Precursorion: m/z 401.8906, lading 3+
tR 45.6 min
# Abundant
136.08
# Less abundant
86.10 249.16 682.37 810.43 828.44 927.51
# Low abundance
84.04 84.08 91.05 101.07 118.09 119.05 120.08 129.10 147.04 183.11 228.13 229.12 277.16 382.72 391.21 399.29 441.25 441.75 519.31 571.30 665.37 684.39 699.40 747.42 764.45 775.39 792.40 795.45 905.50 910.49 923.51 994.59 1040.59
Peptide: YLYARYKQV
ID confidence: firm, 99%
Alternatives: none found
Modifications: none; Molecular formula: C58H86N14O14; Theoretical neutral mass: 1202.6448 Da; Mass error: +4.3 ppm; Cleavages seen: 4 of 8; Protein match: Acyl-CoA-binding domain-containing protein 6 (ACBD6, Q9BR61); Organism: Homo sapiens; Measured neutral mass: 1202.650 Da; Residues the ladder does not order: A4-Q8
What each peak is: y1 (118.09) | y6 (764.45) | y6(2+) (382.72) | y7 (927.51) | y8 (1040.59) | b2 (277.16) | y2-H2O (228.13) | y2-NH3 (229.12) | y6-NH3 (747.42) | y7-NH3 (910.49) | a2 (249.16) | internal YAR (391.21) | internal ARYK (519.31) | immonium Q-NH3 (84.04) | immonium K-NH3 (84.08) | immonium L/I (86.10) | immonium Q (101.07) | immonium Y (136.08)

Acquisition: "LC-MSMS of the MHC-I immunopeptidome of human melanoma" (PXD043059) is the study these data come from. The sample under study is from Homo sapiens. Conditions of this sample: extract: MHC class I immunoprecipitated peptides. The analysis was done without digesting the sample with a protease. Spectra were acquired on orbitrap.